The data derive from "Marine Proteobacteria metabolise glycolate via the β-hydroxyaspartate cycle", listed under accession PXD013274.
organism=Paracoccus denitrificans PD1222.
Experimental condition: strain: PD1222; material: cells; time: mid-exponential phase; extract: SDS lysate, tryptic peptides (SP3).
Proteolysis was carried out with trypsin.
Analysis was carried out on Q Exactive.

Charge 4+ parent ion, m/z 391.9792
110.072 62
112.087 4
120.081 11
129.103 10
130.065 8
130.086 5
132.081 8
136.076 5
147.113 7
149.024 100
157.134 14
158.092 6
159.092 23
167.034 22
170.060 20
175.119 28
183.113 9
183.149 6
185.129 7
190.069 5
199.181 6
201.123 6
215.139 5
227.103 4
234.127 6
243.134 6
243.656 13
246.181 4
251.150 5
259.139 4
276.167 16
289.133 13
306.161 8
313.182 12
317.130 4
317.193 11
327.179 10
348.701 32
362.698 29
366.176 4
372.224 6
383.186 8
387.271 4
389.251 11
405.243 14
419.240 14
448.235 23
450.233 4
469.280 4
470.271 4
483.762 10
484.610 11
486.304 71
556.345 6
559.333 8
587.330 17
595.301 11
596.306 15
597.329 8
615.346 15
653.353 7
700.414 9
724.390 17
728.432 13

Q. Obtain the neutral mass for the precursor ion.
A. The value is 1563.888 Da, the product of (m/z − 1.00728) and 4.

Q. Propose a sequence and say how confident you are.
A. LAYRPVHLEPLTR (secure)

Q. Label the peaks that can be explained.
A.
ion	m/z
y1	175.119
y2	276.167
y3	389.251
y4	486.304
y4(2+)	243.656
y5	615.346
y6	728.432
y12(3+)	484.610
b2	185.129
b6	700.414
b7(2+)	419.240
y1-NH3	158.092
y2-NH3	259.139
y3-NH3	372.224
y4-NH3	469.280
a2	157.134
Imm-H	110.072
Imm-R-NH3	112.087
Imm-Y	136.076

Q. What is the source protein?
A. Succinate dehydrogenase flavoprotein subunit (sdhA, Q59661), residues 570 to 582.